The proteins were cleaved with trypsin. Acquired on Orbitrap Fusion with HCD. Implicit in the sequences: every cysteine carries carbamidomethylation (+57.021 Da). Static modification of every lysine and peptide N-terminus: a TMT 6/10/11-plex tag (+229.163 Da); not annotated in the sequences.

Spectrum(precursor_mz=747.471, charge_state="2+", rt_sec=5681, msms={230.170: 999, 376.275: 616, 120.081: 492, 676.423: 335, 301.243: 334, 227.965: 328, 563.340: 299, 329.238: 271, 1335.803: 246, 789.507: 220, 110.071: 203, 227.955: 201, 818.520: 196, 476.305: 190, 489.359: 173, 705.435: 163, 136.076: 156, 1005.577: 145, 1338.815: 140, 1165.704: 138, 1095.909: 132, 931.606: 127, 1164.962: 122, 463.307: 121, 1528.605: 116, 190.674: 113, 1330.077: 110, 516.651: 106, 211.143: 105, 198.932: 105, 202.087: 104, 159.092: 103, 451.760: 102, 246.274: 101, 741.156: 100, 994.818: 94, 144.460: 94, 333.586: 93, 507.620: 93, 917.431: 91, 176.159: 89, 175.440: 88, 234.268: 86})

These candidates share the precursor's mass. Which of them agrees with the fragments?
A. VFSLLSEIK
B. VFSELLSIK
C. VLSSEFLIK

Choose A, VFSLLSEIK.

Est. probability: 99%
Interpreted peaks:
120.08 → Imm-F
230.17 → intact tag
301.24 → a(1)
329.24 → b(1)
376.28 → y(1)
476.31 → b(2)
489.36 → y(2)
563.34 → b(3)
676.42 → b(4)
705.44 → y(4)
789.51 → b(5)
818.52 → y(5)
931.61 → y(6)
1005.58 → b(7)
1165.70 → y(8)